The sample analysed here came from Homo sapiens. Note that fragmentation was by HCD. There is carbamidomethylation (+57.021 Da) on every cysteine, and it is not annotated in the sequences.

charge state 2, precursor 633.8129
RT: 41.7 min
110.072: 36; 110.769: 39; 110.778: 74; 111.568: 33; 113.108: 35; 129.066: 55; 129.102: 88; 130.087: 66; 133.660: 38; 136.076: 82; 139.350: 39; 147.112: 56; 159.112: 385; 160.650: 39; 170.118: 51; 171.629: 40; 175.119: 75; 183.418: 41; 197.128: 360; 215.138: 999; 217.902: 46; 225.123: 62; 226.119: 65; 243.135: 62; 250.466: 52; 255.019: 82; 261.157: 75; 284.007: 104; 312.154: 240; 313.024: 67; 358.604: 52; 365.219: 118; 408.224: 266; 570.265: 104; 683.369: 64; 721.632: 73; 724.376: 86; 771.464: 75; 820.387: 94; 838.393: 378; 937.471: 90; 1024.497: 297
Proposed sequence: EISVDSLDFNK
Certainty: near certain
Other contenders: -
Modified residues: none
Formula: C55H87N13O21
Mass error: -2.1 ppm
Matched intensity: 53%
Bonds covered: 6 of 10
Measured neutral mass: 1265.611 Da
What each peak is: 129.102 is y1-H2O, 130.087 is y1-NH3, 147.112 is y1, 215.138 is a2, 225.123 is b2-H2O, 243.135 is b2, 261.157 is y2, 312.154 is b3-H2O, 408.224 is y3, 820.387 is y7-H2O, 838.393 is y7, 937.471 is y8, 1024.497 is y9